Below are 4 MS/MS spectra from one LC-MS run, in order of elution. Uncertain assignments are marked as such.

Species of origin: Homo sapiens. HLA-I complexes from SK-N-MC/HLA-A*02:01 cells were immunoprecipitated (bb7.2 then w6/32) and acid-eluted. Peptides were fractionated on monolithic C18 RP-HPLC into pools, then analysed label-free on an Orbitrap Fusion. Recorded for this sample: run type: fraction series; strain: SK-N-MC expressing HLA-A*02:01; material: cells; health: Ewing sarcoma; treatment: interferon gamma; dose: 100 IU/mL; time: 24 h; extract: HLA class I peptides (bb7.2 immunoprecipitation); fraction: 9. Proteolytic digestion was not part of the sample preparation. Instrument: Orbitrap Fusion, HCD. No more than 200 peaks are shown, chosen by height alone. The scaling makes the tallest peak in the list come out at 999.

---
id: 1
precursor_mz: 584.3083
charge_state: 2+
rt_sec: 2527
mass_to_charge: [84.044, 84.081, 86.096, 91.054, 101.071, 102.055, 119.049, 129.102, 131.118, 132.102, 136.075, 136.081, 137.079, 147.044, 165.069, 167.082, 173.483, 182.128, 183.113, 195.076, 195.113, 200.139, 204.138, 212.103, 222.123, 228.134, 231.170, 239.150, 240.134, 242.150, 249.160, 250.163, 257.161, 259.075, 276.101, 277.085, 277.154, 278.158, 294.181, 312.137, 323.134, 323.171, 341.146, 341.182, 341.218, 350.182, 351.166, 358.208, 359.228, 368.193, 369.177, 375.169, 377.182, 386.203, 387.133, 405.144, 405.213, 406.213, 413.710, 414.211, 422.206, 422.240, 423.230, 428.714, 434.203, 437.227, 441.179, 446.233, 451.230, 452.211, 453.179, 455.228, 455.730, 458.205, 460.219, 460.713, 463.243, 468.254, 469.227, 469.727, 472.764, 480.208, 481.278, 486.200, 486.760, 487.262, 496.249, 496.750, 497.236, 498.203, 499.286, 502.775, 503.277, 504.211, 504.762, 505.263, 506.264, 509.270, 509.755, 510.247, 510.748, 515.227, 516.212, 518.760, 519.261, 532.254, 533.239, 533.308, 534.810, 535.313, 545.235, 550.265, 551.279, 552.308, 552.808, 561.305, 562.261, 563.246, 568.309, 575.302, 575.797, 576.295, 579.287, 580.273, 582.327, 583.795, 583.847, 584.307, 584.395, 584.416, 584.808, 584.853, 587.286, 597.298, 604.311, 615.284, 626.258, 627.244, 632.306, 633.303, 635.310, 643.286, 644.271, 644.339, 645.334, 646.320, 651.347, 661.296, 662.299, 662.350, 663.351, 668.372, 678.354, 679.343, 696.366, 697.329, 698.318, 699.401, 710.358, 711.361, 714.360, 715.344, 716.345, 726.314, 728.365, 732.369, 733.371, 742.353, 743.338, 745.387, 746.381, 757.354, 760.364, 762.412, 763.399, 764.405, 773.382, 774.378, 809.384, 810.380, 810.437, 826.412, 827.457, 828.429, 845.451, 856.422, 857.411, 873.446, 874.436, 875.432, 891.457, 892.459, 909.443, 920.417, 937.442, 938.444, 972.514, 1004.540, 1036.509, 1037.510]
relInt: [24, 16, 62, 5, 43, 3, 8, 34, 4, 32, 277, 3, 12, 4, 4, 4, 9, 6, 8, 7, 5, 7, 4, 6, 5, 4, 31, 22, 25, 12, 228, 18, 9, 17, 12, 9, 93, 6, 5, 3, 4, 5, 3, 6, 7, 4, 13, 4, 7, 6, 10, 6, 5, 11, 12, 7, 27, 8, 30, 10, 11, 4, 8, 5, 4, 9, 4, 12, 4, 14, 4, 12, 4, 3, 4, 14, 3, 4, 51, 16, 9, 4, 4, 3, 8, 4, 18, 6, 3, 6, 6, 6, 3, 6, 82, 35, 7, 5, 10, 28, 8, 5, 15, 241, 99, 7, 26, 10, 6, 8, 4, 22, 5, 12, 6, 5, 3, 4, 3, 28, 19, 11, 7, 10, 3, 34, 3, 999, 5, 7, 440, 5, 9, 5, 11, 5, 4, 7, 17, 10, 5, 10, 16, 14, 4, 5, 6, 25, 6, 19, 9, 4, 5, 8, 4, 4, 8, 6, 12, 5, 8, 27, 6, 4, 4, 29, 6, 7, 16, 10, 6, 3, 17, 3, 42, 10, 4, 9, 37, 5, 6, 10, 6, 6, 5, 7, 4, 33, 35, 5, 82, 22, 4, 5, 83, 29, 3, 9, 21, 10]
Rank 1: YLQKEM(+15.99)QVI, probability 0.99
Error: +1.3 ppm | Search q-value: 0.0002 | Protein: Schlafen family member 11 (SLFN11, Q7Z7L1) | Organism: Homo sapiens
Peak identities: 584.307 precursor²⁺; 584.808 precursor²⁺+i; 136.075 Y immonium; 518.760 b8²⁺; 249.160 a2; 519.261 b8²⁺+i; 277.154 b2; 937.442 b7; 891.457 y7; 86.096 L/I immonium; 469.227 b7²⁺; 101.071 Q immonium; 763.399 y6; 809.384 b6; 874.436 y7-NH3; 873.446 y7-H2O; 132.102 y1; 231.170 y2; 938.444 b7+i; 510.247 b8-NH3²⁺; 575.302 precursor-H2O²⁺; 405.213 b3; 533.239 int. QKEM(+15.99); 84.044 E-H2O immonium; 892.459 y7+i; 1036.509 b8; 662.350 b5; 250.163 a2+i; 259.075 int. EM(+15.99)-H2O; 84.081 K-NH3 immonium; 469.727 b7²⁺+i; 460.713 b7-NH3²⁺; 644.339 b5-H2O; 387.133 int. EM(+15.99)Q-H2O; 552.308 precursor-CH4SO²⁺; 276.101 int. M(+15.99)Q; 242.150 int. LQ; 137.079 Y immonium+i; 446.233 y7²⁺; 386.203 int. QKE; 745.387 y6-H2O; 509.755 b8-H2O²⁺; 764.405 y6+i; 1037.510 b8+i; 533.308 b4; 257.161 int. QK; 437.227 y7-H2O²⁺; 663.351 b5+i; 277.085 int. EM(+15.99); 1004.540 y8; 510.748 b8-NH3²⁺+i; 406.213 b3+i; 405.144 int. EM(+15.99)Q; 359.228 y3; 200.139 int. QV-CO; 341.218 y3-H2O; 827.457 y7-CH4SO; 278.158 b2+i; 375.169 int. M(+15.99)QV; 746.381 y6-NH3; 502.775 y8²⁺; 552.808 precursor-CH4SO²⁺+i; 368.193 int. QKE-H2O; 504.211 int. EM(+15.99)QV; 699.401 y6-CH4SO; 499.286 int. LQKE; 875.432 y7-NH3+i; 920.417 b7-NH3; 635.310 y5; 909.443 a7; 228.134 int. QV; 460.219 b7-H2O²⁺; 503.277 y8²⁺+i; 102.055 E immonium; 972.514 b8-CH4SO

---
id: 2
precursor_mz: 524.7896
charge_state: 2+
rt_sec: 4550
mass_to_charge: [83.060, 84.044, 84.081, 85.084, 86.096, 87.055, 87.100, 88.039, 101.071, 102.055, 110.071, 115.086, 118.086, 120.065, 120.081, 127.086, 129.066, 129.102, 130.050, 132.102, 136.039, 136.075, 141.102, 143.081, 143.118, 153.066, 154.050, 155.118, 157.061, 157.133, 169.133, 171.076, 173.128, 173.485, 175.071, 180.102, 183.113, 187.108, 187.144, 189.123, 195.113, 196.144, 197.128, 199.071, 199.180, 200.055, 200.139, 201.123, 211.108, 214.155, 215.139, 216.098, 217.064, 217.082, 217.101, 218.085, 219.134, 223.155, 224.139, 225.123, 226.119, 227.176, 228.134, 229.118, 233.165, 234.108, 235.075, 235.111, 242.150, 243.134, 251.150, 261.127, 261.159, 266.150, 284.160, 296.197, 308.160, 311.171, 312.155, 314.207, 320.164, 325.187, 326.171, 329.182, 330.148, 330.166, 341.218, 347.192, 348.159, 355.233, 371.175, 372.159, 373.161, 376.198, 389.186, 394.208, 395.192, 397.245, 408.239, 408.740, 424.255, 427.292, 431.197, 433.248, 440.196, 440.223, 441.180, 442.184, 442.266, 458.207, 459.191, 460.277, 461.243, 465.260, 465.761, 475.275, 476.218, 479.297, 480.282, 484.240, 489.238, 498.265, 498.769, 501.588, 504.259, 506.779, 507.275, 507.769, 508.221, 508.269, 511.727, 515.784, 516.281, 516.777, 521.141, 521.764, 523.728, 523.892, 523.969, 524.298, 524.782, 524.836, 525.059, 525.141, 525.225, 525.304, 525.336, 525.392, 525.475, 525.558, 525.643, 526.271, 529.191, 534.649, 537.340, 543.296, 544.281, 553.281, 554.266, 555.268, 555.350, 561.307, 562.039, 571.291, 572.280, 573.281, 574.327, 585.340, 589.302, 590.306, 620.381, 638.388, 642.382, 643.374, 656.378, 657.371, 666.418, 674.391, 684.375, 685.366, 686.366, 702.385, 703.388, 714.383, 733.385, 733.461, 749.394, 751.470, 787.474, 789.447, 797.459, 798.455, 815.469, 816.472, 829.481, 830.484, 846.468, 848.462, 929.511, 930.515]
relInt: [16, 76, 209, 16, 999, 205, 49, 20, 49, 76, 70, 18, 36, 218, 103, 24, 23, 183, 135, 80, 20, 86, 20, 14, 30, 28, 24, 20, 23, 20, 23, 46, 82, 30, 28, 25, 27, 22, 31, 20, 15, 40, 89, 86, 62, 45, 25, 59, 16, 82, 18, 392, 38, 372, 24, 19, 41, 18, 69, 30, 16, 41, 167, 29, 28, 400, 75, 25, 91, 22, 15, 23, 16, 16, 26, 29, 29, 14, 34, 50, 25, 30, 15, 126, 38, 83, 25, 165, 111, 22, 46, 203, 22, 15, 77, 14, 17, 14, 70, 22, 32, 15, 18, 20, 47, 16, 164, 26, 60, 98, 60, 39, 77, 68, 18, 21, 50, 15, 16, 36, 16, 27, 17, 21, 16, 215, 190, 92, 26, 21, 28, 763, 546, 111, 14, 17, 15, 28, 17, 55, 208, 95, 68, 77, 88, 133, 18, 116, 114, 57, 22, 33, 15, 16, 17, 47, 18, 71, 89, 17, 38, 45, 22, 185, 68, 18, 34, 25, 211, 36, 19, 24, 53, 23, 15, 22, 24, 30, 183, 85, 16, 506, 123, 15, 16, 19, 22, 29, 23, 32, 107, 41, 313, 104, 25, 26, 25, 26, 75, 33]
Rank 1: QLM(+15.99)SLIINT, probability 0.99
Error: +1.2 ppm | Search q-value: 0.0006
Peak identities: 86.096 L/I immonium; 515.784 precursor-H2O²⁺; 516.281 precursor-H2O²⁺+i; 702.385 b6; 234.108 y2; 216.098 y2-H2O; 217.082 y2-NH3; 815.469 b7; 120.065 y1; 589.302 b5; 87.055 N immonium; 372.159 b3-NH3; 571.291 b5-H2O; 684.375 b6-H2O; 228.134 int. IN; 347.192 y3; 525.304 b5-CH4SO; 329.182 y3-H2O; 703.388 b6+i; 348.159 int. LM(+15.99)S; 797.459 b7-H2O; 816.472 b7+i; 458.207 b4-H2O; 242.150 b2; 330.166 y3-NH3; 214.155 a2; 173.128 int. SL-CO; 461.243 int. LM(+15.99)SL; 389.186 b3; 102.055 y1-H2O; 84.044 Q-NH3 immonium; 235.075 int. M(+15.99)S; 929.511 b8; 224.139 b2-H2O; 572.280 b5-NH3; 199.180 int. LI-CO; 459.191 b4-NH3; 442.266 y4-H2O; 201.123 int. SL; 642.382 y6-H2O; 476.218 b4; 314.207 int. SLI; 101.071 a1; 87.100 L/I immonium+i; 371.175 b3-H2O; 561.307 a5; 227.176 int. LI; 460.277 y4; 330.148 int. LM(+15.99)S-H2O; 555.350 y5-H2O; 217.064 int. M(+15.99)S-H2O; 590.306 b5+i; 930.515 b8+i; 674.391 a6; 325.187 b3-CH4SO; 225.123 b2-NH3; 296.197 int. SLI-H2O; 751.470 b7-CH4SO; 183.113 int. SL-H2O; 200.139 int. IN-CO; 235.111 y2+i; 341.218 int. IIN; 217.101 y2-H2O+i; 638.388 b6-CH4SO; 787.474 a7; 261.127 int. LM(+15.99); 373.161 b3-NH3+i; 218.085 y2-NH3+i; 573.281 b5-NH3+i; 427.292 int. SLII

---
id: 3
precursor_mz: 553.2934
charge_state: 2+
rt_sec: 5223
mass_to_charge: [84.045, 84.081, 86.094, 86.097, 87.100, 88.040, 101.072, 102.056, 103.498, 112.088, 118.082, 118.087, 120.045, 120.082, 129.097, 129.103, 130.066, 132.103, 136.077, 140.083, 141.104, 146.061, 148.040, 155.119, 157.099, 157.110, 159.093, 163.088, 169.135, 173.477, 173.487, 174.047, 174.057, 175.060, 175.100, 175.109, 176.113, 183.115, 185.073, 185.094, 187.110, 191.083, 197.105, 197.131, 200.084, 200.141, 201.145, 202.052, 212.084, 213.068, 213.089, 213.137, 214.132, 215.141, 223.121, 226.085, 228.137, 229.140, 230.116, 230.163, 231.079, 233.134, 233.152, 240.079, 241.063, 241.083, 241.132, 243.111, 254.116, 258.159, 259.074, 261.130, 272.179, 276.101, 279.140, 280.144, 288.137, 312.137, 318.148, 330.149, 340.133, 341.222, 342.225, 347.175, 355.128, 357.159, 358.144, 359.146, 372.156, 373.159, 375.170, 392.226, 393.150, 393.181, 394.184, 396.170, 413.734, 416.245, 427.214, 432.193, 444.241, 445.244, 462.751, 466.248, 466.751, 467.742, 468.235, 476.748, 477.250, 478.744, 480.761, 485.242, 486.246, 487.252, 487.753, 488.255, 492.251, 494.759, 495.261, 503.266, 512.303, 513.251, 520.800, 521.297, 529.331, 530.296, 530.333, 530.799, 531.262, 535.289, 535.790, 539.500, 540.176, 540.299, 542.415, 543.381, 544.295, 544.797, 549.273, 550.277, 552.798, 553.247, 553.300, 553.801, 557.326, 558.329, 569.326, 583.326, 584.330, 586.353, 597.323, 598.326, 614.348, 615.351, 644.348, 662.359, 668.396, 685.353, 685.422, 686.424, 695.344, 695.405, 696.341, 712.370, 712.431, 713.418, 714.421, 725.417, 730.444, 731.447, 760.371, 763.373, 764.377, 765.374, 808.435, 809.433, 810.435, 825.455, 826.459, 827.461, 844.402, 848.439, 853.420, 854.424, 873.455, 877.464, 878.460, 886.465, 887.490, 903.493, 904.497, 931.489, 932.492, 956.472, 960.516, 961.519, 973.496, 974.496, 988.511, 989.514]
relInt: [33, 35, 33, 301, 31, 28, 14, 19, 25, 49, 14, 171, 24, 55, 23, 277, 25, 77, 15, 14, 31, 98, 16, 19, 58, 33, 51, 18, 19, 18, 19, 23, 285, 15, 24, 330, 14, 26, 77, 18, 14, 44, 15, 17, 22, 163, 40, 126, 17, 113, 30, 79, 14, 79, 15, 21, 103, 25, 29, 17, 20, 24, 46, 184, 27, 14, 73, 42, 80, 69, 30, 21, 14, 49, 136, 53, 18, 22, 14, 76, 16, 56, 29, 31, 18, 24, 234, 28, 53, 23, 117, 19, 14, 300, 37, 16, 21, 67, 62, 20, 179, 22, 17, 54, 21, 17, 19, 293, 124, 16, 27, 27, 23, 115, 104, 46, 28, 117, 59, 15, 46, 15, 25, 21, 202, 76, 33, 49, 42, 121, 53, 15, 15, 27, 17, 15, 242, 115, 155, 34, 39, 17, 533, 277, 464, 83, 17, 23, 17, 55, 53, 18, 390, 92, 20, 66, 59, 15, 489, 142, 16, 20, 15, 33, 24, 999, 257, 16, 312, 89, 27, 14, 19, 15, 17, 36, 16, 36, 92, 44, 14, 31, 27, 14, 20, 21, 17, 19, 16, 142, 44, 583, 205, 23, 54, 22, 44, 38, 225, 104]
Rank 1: not identified

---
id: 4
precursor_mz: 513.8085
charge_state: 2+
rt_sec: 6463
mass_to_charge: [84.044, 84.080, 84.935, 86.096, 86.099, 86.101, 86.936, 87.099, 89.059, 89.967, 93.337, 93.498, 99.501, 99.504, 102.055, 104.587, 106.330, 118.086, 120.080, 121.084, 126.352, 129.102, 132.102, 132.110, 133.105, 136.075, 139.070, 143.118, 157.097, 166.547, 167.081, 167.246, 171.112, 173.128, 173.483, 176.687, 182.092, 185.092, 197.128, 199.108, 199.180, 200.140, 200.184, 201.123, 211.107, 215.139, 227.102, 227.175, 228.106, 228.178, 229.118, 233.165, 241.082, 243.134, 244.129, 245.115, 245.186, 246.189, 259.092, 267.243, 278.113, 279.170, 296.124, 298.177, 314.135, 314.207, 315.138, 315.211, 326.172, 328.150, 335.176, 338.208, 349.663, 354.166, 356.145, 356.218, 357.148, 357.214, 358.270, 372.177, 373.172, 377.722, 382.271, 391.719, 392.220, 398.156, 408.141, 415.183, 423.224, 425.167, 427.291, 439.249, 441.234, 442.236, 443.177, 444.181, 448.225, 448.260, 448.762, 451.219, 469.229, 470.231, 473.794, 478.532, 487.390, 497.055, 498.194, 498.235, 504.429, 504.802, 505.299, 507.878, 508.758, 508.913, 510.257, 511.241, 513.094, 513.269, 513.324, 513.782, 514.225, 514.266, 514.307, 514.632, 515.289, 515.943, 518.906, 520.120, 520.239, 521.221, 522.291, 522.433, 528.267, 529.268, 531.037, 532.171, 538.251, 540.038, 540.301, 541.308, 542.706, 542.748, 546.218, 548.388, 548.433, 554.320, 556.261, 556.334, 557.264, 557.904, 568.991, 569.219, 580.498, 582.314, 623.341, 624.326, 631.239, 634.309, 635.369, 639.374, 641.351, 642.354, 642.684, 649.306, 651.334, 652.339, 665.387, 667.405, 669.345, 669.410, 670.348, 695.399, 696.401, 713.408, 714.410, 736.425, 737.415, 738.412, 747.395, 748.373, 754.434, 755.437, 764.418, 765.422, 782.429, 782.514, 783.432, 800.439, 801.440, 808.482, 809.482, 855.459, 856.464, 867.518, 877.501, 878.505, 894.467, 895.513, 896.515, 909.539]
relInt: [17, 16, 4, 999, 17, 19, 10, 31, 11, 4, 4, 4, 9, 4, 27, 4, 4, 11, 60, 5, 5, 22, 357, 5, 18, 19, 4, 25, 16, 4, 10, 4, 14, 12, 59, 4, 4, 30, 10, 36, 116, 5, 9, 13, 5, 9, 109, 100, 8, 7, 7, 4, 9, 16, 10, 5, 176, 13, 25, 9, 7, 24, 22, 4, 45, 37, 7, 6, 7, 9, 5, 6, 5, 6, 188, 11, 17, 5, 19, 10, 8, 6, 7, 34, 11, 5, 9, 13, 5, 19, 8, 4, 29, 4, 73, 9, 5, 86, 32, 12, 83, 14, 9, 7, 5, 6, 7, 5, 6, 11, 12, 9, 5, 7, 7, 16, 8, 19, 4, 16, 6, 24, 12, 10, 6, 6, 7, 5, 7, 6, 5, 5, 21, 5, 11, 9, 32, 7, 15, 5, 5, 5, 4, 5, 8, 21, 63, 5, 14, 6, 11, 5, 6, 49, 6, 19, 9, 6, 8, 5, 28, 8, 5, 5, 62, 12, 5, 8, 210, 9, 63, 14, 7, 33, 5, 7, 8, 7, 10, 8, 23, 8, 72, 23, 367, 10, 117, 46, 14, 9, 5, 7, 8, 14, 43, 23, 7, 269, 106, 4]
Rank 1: SPEELLILL, probability 0.90
Error: +1.5 ppm
Peak identities: 86.096 L/I immonium; 782.429 b7; 132.102 y1; 895.513 b8; 669.345 b6; 356.145 int. PEE; 245.186 y2; 783.432 b7+i; 227.102 int. PE; 896.515 b8+i; 227.175 y2-H2O; 469.229 int. PEEL; 443.177 b4; 764.418 b7-H2O; 670.348 b6+i; 556.261 b5; 651.334 b6-H2O; 582.314 int. PEELL; 314.135 b3; 877.501 b8-H2O; 199.108 int. PE-CO; 538.251 b5-H2O; 185.092 b2; 641.351 a6; 102.055 E immonium; 259.092 int. EE; 754.434 a7; 765.422 b7-H2O+i; 878.505 b8-H2O+i; 296.124 b3-H2O; 528.267 a5; 425.167 b4-H2O; 358.270 y3; 133.105 y1+i; 357.148 int. PEE+i; 84.044 E-H2O immonium; 157.097 a2; 243.134 int. EL; 695.399 int. PEELLI; 470.231 int. PEEL+i; 557.264 b5+i; 867.518 a8; 246.189 y2+i; 415.183 a4; 652.339 b6-H2O+i; 505.299 precursor-NH3²⁺; 356.218 int. ELL; 504.802 precursor-H2O²⁺; 167.081 b2-H2O; 372.177 int. EEL; 215.139 int. EL-CO; 444.181 b4+i; 241.082 int. EE-H2O; 228.106 int. PE+i; 642.354 a6+i; 755.437 a7+i; 315.138 b3+i; 696.401 int. PEELLI+i; 228.178 y2-H2O+i; 354.166 int. EEL-H2O; 338.208 int. ELL-H2O; 529.268 a5+i